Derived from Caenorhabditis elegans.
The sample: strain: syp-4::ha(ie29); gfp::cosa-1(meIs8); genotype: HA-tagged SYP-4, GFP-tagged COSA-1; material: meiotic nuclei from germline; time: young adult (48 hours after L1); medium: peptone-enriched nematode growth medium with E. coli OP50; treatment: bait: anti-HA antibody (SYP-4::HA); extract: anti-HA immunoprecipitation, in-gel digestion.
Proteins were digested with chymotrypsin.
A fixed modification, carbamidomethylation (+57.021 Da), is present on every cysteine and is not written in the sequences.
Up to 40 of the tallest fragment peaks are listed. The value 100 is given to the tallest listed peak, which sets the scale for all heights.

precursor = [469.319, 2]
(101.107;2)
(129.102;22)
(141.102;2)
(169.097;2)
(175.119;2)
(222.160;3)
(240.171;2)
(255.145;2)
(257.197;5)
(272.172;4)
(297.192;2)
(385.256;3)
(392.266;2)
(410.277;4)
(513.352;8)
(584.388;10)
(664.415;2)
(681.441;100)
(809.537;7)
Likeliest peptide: KKPAKLPR 90%
Elemental formula: C43H80N14O9; Share of listed intensity explained: 86%; Neutral mass: 936.623 Da; Order taken from the database: none
Assignments: 101.107 = a1 | 141.102 = int PA-CO | 169.097 = int PA | 175.119 = y1 | 240.171 = b2-NH3 | 255.145 = y2-NH3 | 257.197 = b2 | 272.172 = y2 | 297.192 = int KPA | 385.256 = y3 | 410.277 = int PAKL | 513.352 = y4 | 584.388 = y5 | 664.415 = y6-NH3 | 681.441 = y6 | 809.537 = y7